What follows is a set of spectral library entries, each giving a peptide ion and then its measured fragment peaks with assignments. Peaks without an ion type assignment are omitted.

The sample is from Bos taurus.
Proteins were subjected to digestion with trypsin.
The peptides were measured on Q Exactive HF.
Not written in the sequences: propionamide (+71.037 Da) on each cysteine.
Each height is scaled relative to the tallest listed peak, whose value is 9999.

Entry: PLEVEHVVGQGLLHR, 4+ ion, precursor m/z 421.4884
156.59	2291 = y(2)++
175.12	7685 = y(1)
183.15	7587 = a(2)
211.14	3098 = b(2)
213.13	2293 = y(3)++
215.14	1889 = int. LE-CO
243.14	1573 = int. LE
312.18	7944 = y(2)
340.19	2086 = b(3)
353.18	2199 = b(6)++
402.71	3325 = b(7)++
425.26	9999 = y(3)
440.26	1883 = y(8)++
595.37	5375 = y(5)
705.35	2661 = b(6)
780.45	2729 = y(7)
Confidence: near certain, 99%

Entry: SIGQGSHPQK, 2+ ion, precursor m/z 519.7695
84.04	314 = imm(Q-NH3)
84.08	372 = imm(K-NH3)
86.10	1111 = imm(L/I)
101.07	513 = imm(Q)
110.07	279 = imm(H)
129.10	750 = y(1)-H2O
130.09	267 = y(1)-NH3
147.11	656 = y(1)
173.13	9999 = a(2)
186.09	350 = int. GQ
201.12	2024 = b(2)
226.12	340 = int. PQ
258.14	438 = b(3)
275.17	269 = y(2)
327.17	231 = y(6)++
372.22	1643 = y(3)
382.69	261 = b(8)++
419.71	1352 = y(8)++
476.25	251 = y(9)++
653.33	1300 = y(6)
667.31	224 = b(7)
764.37	254 = b(8)
821.39	396 = y(8)-NH3
838.42	3244 = y(8)
Confidence: near certain, 99%

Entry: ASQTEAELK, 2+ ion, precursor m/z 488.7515
84.04	3047 = imm(E-H2O)
84.08	2367 = imm(K-NH3)
86.10	6498 = imm(L/I)
101.07	9999 = imm(Q)
102.05	1778 = imm(E)
129.10	3810 = y(1)-H2O
130.09	1679 = y(1)-NH3
131.08	5493 = a(2)
141.07	2073 = b(2)-H2O
147.11	5932 = y(1)
159.08	5085 = b(2)
198.09	1000 = int. SQ-H2O
216.10	1396 = int. SQ
260.20	4622 = y(2)
400.71	5219 = y(7)-H2O++
444.23	2149 = y(8)-H2O++
444.72	2238 = y(8)-NH3++
460.27	2775 = y(4)
479.75	1304 = p-H2O++
589.32	1990 = y(5)
690.36	8685 = y(6)
801.40	1514 = y(7)-NH3
818.42	941 = y(7)
Confidence: near certain, 99%

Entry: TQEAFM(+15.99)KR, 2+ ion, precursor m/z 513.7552
74.06	6030 = a(1)
84.04	1473 = imm(E-H2O)
84.08	2279 = imm(K-NH3)
101.07	852 = imm(Q)
175.12	3242 = y(1)
212.10	1482 = b(2)-H2O
213.09	868 = b(2)-NH3
230.11	9999 = b(2)
303.21	954 = y(2)
359.16	1228 = b(3)
454.23	2270 = y(7)-H2O++
454.72	3037 = y(7)-NH3++
481.76	2529 = p-CH4SO++
505.24	987 = p-NH3++
533.32	975 = y(4)-CH4SO
597.32	1908 = y(4)
604.35	1693 = y(5)-CH4SO
668.35	3947 = y(5)
733.40	5590 = y(6)-CH4SO
797.40	7172 = y(6)
Confidence: near certain, 99%